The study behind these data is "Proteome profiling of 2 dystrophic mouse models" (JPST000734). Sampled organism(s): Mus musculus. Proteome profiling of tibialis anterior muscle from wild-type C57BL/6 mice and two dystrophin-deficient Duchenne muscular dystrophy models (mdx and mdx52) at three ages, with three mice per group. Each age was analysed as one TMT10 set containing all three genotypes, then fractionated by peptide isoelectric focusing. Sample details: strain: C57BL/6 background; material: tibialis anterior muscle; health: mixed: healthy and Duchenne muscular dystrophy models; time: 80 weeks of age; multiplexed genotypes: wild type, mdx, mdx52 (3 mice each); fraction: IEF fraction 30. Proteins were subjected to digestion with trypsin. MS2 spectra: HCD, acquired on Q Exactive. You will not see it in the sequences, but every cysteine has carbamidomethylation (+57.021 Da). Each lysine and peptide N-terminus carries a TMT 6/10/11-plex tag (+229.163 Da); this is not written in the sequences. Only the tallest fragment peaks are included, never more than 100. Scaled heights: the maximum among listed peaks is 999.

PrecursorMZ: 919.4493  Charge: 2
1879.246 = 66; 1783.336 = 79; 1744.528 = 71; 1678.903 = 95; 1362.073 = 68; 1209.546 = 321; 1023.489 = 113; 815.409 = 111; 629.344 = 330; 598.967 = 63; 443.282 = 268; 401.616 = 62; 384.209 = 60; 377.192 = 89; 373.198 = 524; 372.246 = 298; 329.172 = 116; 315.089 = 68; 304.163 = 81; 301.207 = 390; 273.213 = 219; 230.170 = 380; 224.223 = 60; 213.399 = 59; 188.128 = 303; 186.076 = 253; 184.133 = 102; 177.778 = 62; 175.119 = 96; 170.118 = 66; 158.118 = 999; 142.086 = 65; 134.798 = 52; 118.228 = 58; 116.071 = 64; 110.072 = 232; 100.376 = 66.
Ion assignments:
* 175.119 = y1
* 304.163 = y2
* 1023.489 = y8
* 1209.546 = y10
* 301.207 = b1
* 372.246 = b2
* 443.282 = b3
* 629.344 = b5
* 815.409 = b7
* 273.213 = a1
* 110.072 = imm H
* 230.170 = cleaved tag
Top candidate: AAAADGEPLHNEEER
Conf.: almost certain, 99%
Modifications: only the fixed ones
Calculated mass: 1836.8805 Da
Precursor error: +1.9 ppm
Explained intensity: 44%
Backbone bonds with an ion: 7 of 14
Order not fixed by the main ion series: A4-D5, G6-E7, P8-E13